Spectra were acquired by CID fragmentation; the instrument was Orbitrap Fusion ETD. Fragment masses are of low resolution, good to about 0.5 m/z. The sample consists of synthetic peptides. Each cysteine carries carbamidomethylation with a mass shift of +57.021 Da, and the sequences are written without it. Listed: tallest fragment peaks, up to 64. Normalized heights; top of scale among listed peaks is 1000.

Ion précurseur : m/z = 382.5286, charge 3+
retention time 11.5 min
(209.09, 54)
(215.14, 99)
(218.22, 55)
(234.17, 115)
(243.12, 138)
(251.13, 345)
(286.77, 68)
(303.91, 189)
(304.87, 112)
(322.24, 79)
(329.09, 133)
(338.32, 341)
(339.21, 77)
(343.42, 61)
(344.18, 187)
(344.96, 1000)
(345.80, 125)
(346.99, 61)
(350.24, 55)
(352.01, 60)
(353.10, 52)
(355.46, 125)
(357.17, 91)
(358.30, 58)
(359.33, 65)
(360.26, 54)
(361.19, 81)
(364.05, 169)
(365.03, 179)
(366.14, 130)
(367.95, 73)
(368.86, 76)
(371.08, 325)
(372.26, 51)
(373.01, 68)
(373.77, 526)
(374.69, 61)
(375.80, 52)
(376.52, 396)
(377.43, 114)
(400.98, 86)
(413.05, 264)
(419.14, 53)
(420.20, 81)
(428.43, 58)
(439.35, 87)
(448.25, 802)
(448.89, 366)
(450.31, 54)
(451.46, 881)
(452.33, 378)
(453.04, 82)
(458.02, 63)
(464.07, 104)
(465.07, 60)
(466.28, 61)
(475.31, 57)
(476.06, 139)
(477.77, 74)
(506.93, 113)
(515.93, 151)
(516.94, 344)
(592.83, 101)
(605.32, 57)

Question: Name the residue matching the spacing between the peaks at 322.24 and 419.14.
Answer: Taking the difference yields 96.90, in agreement with proline (P), residue mass 97.05.

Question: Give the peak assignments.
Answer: 413.05 [y4], 364.05 [y7++], 448.25 [y9++], 516.94 [y10++], 344.96 [y10+++], 251.13 [b2], 322.24 [b3], 419.14 [b4], 476.06 [b5], 605.32 [b6], 506.93 [b10++], 338.32 [b10+++], 376.52 [precursor-H2O+++]

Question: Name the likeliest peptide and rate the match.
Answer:
1. LHAPGEKAAHD (confident, 99%)

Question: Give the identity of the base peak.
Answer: The peak at m/z 344.96 is the ion y10+++, which here means the last 10 residues (HAPGEKAAHD), charge 3+.

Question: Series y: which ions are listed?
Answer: y4, y7, y9 and y10.